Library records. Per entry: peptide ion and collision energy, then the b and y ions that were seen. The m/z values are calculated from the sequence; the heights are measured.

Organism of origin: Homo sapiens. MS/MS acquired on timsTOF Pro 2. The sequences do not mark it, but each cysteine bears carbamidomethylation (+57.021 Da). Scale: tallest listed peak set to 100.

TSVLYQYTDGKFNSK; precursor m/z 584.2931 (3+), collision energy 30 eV
495.256 <69> y4+
594.288 <11> y10++
680.373 <61> y6+
732.362 <100> y12++
781.896 <80> y13++
795.400 <100> y7+
855.425 <73> b7+
896.447 <49> y8+
1059.510 <49> y9+
1350.632 <26> y11+

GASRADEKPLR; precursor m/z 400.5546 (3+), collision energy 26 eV
216.098 <9> b3+
222.122 <5> b5++
288.203 <13> y2+
372.199 <14> b4+
385.256 <100> y3+
408.204 <8> b8++
414.732 <7> y7++
443.236 <5> b5+
513.351 <18> y4+
536.299 <17> y9++
558.263 <78> b6+
571.817 <9> y10++
642.393 <15> y5+
687.306 <32> b7+
757.420 <6> y6+
815.401 <7> b8+
828.457 <4> y7+

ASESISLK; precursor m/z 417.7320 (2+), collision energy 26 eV
260.197 <51> y2+
347.229 <39> y3+
460.313 <26> y4+
547.345 <84> y5+
676.388 <59> y6+
763.420 <100> y7+